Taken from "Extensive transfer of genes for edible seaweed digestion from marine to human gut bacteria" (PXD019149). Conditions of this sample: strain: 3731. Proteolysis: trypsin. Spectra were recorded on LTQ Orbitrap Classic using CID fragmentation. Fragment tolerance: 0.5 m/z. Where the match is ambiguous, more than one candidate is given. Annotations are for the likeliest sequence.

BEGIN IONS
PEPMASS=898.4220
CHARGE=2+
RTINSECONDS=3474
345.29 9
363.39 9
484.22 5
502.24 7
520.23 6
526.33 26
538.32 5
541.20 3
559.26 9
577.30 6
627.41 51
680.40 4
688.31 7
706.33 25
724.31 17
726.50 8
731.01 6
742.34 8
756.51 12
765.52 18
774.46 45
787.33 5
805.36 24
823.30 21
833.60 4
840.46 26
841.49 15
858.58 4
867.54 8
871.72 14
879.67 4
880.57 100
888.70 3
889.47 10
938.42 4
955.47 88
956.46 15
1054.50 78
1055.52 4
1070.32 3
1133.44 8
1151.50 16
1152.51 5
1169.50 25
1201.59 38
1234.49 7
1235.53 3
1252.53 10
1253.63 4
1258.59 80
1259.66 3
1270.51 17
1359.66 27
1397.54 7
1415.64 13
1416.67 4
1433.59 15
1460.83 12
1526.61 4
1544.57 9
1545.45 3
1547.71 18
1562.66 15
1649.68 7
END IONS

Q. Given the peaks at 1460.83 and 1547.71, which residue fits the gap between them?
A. The gap equals 86.88 and corresponds to serine (S), which has a residue mass of 87.03.

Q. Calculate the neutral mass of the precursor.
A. (m/z − 1.00728) × 2 = 1794.829 Da.

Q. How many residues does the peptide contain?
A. 16 residues.

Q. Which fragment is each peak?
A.
363.39 y3
526.33 y4
627.41 y5
726.50 y6
840.46 y7
955.47 y8
1054.50 y9
1201.59 y10
1258.59 y11
1359.66 y12
680.40 y12^2
1460.83 y13
731.01 y13^2
1547.71 y14
774.46 y14^2
538.32 b5
742.34 b7
956.46 b9
1169.50 b11
1270.51 b12
1433.59 b13
1562.66 b14
1649.68 b15
765.52 y14-H2O^2
520.23 b5-H2O
577.30 b6-H2O
724.31 b7-H2O
1151.50 b11-H2O
1252.53 b12-H2O
1415.64 b13-H2O
823.30 y7-NH3 or b8-H2O
889.47 parent-H2O^2
1055.52 y9 iso1
1259.66 y11 iso1

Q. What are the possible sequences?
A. TFSTTGFVDNVTYESK
Assignment confidence: 0.99

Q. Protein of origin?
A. Lipid-binding hydrolase (KHY35_06315, A0A943HNS1), residues 97 to 112 (other genes whose proteins hold it: 3).

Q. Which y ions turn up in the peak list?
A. y3, y4, y5, y6, y7, y8, y9, y10, y11, y12, y13 and y14.

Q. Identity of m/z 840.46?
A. The m/z 840.46 peak is y7, meaning the last 7 residues (NVTYESK), charge 1+.